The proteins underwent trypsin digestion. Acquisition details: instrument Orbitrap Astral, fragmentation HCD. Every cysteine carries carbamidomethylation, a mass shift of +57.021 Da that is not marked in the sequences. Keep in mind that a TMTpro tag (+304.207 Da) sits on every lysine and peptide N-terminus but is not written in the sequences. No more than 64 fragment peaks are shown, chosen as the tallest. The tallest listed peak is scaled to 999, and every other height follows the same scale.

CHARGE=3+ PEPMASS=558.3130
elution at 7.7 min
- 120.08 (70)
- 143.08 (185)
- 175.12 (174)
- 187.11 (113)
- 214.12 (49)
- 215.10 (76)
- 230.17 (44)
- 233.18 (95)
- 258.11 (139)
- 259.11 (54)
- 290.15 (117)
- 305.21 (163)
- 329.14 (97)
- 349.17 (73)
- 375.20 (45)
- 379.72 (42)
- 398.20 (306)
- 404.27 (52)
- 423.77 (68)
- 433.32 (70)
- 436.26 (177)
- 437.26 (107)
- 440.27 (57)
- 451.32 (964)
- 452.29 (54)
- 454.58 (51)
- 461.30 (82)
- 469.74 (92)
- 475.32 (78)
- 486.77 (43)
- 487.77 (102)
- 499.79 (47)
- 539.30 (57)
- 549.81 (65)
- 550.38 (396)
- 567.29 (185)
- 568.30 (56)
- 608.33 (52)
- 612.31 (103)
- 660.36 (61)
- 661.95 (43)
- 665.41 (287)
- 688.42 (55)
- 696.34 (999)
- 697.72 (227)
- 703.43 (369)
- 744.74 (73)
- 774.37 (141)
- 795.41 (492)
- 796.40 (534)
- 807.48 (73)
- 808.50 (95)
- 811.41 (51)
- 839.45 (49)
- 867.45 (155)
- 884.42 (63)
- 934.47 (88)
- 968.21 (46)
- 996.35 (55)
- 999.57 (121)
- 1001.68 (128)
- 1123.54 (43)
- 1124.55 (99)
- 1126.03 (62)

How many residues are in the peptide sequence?
The peptide has 10 residues.

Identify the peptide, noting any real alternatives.
MMEVAAADVK (confidence 99%)

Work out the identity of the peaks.
696.34 (b3); 451.32 (y1); 795.41 (b4); 550.38 (y2); 665.41 (y3); 567.29 (b2); 436.26 (b1); 305.21 (whole tag); 258.11 (int. AAD); 329.14 (int. AAAD); 807.48 (y5); 539.30 (a2); 214.12 (int. AAA); 1123.54 (b8)

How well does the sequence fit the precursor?
Taking 558.3134 as the calculated m/z, the error equals -0.8 ppm.

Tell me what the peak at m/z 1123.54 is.
m/z 1123.54 is labelled b8, which refers to the first 8 residues (MMEVAAAD), charge 1+.

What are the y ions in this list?
y1, y2, y3 and y5.

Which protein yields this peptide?
Cytosolic non-specific dipeptidase (CNDP2, Q96KP4), residues 44 to 53.